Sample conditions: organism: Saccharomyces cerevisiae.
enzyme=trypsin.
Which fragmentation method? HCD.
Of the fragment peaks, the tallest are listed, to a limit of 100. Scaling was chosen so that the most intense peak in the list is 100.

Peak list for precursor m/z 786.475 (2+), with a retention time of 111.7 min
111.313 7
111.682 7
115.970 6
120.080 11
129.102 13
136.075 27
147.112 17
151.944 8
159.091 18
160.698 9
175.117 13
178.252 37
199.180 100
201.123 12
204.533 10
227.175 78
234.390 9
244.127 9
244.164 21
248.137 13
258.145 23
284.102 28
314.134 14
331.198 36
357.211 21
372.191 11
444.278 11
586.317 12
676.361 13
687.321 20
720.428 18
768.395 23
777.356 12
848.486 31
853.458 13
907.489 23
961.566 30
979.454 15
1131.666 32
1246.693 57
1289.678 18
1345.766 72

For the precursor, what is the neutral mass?
1570.935 Da, calculated as (m/z − 1.00728) × 2.

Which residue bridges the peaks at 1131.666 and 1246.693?
Peak-to-peak difference 115.027; matches aspartate (D), residue mass 115.027.

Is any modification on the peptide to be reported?
No, nothing to report.

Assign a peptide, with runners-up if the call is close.
IIVDGLLQYILSPK
P(correct): 0.99
Alternative assignments: none found

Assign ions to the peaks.
147.112 y(1) +K, 244.164 y(2) +P, 331.198 y(3) +S, 444.278 y(4) +L, 720.428 y(6) +YI, 848.486 y(7) +Q, 961.566 y(8) +L, 1131.666 y(10) +GL, 1246.693 y(11) +D, 1345.766 y(12) +V, 227.175 b(2) +II, 129.102 y(1)-H2O, 199.180 a(2), 201.123 internal LS, 136.075 Imm-Y

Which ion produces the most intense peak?
The peak at m/z 199.180 is the ion a(2), which here means the first 2 residues (II), charge 1+, minus CO.

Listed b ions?
b2.

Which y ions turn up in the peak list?
y1, y2, y3, y4, y6, y7, y8, y10, y11 and y12.